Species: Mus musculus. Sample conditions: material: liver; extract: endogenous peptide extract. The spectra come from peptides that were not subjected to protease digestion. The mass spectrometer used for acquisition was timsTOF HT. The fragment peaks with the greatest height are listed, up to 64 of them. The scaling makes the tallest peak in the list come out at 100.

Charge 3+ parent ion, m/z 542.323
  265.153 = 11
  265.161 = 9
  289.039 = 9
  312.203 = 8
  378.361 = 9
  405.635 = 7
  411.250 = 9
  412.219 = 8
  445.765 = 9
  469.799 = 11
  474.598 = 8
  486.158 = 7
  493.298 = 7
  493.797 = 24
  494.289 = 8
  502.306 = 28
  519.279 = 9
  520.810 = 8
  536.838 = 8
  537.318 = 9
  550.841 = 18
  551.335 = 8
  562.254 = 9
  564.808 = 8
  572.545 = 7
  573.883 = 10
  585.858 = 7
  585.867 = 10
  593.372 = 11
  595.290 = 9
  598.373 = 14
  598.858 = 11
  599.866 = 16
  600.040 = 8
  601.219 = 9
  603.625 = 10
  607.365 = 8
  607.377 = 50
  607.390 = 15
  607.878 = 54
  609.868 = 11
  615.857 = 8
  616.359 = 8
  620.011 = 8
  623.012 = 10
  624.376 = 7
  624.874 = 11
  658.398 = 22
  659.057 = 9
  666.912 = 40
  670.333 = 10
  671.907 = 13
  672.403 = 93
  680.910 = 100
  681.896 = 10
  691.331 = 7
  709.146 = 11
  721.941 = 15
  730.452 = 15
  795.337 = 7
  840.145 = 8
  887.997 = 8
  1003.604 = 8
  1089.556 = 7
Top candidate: QAKKHPSLIPLFVF (0.90)
PTMs: none; Calculated mass: 1623.9501 Da; Explained intensity: 51%; Cleavages seen: 6 of 13; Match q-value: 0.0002; Protein match: Cytochrome c oxidase subunit NDUFA4 (Ndufa4, Q62425); Organism: Mus musculus; Measured neutral mass: 1623.947 Da
Annotated peaks: y(2) 265.15 | y(3) 412.22 | b(8)(2+) 445.77 | b(9)-18(2+) 493.30 | b(9)-17(2+) 493.80 | b(9)(2+) 502.31 | b(10)(2+) 550.84 | b(11)-18(2+) 598.37 | b(11)-17(2+) 598.86 | b(11)(2+) 607.38 | b(11)(2+) 13C 607.88 | b(12)-18(2+) 671.91 | b(6)-18 672.40 | b(12)(2+) 680.91 | b(13)-17(2+) 721.94 | b(13)(2+) 730.45 | b(9) 1003.60